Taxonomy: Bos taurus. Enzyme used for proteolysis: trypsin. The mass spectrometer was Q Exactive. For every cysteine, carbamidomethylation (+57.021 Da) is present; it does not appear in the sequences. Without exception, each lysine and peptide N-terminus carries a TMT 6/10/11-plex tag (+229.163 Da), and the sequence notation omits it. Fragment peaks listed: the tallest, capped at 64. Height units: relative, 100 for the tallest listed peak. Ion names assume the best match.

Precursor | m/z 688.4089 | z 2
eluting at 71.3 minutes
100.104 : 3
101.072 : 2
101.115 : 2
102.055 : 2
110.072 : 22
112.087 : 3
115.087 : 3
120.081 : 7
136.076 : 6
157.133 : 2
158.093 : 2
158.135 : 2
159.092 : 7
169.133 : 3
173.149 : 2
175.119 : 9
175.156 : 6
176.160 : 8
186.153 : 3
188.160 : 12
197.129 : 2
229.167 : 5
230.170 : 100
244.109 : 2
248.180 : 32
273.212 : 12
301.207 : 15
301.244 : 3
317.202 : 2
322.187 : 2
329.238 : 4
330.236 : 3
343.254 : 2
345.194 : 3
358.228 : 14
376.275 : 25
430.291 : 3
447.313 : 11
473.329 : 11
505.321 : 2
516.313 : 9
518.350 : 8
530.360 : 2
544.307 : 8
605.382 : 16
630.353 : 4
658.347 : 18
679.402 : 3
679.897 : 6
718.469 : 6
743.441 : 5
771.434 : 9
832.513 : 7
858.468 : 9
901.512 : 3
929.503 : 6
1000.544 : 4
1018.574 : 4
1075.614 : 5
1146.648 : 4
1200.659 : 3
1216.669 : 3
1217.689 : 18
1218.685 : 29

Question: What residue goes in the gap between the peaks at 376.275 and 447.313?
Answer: Between the peaks lies a gap of 71.038, matching alanine (A), for which the residue mass is 71.037.

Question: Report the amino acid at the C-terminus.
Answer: Lysine (K).

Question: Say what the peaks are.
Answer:
mz,ion
376.275,y1
447.313,y2
518.350,y3
605.382,y4
718.469,y5
832.513,y6
1075.614,y8
301.207,b1
358.228,b2
544.307,b3
658.347,b4
771.434,b5
858.468,b6
929.503,b7
1000.544,b8
430.291,y2-NH3
273.212,a1
330.236,a2
516.313,a3
630.353,a4
743.441,a5
901.512,a7
679.402,parent-H2O^2
679.897,parent-NH3^2
159.092,immonium W
230.170,intact tag

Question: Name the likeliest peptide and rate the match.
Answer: AGWNLSAAK
P(correct): 99%

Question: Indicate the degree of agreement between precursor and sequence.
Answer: Error in ppm: +0.5 (calculated m/z 688.4085).

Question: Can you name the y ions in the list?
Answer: y1, y2, y3, y4, y5, y6 and y8.

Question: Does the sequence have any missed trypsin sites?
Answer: No missed cleavages.

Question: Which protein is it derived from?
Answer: CD5 molecule like (CD5L, A6QNW7), residues 264 to 272.